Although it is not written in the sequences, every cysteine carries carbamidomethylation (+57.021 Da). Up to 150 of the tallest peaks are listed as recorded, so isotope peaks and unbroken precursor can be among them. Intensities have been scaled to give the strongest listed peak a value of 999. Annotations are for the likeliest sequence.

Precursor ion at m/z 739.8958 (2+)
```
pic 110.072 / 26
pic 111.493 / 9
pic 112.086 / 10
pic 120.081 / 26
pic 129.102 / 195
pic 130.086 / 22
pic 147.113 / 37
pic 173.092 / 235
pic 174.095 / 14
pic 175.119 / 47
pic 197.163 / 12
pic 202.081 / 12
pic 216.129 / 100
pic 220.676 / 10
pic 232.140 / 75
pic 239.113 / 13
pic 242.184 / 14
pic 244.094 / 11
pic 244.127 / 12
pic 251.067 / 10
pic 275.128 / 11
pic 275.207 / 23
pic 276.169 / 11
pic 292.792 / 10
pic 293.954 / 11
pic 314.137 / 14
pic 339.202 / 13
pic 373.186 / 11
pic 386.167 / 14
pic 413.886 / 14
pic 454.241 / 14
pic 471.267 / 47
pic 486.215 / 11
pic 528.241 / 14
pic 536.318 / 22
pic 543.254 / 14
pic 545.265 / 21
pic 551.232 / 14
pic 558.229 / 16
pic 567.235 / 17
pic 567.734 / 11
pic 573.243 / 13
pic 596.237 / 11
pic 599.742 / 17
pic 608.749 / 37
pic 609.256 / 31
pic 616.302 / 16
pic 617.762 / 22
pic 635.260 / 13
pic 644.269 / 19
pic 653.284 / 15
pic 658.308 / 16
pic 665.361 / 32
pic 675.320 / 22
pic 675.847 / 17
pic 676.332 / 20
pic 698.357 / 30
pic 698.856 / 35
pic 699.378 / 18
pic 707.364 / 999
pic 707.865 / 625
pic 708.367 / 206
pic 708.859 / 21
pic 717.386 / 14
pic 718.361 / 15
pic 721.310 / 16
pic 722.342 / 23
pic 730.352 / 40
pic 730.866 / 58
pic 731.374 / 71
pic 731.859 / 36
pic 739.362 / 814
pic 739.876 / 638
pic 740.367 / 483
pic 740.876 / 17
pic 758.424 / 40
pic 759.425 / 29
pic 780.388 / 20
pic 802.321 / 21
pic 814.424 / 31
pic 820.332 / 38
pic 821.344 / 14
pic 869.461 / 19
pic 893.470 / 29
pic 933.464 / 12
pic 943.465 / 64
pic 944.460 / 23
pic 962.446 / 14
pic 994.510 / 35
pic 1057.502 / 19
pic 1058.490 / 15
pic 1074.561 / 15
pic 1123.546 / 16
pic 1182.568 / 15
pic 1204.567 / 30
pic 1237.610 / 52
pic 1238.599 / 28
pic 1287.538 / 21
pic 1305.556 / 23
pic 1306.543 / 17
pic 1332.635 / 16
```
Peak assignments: 147.113 [y1]; 275.207 [y2]; 536.318 [y4]; 665.361 [y5]; 780.388 [y6]; 893.470 [y7]; 994.510 [y8]; 1123.546 [y9]; 1237.610 [y10]; 675.847 [y11²⁺]; 242.184 [b2]; 814.424 [b7]; 943.465 [b8]; 1057.502 [b9]; 1204.567 [b10]; 129.102 [y1-H2O]; 130.086 [y1-NH3]; 339.202 [b3-NH3]; 731.374 [precursor-NH3²⁺]; 120.081 [immonium F]; 944.460 [b8 13C]
Call: KLNETLDENFKK
Estimated confidence: 0.99
Close rivals: nothing close
Modifications: none; Elemental formula: C65H107N17O22; Mass error: -0.4 ppm; Intensity explained: 12%; Bonds covered: 11 of 11; Measured neutral mass: 1477.777 Da

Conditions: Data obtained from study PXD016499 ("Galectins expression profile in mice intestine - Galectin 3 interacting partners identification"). Biological source: Mus musculus. Experimental condition: strain: C57BL/6; material: jejunum enterocytes. Cleavage enzyme: trypsin. Peptides were fragmented with HCD.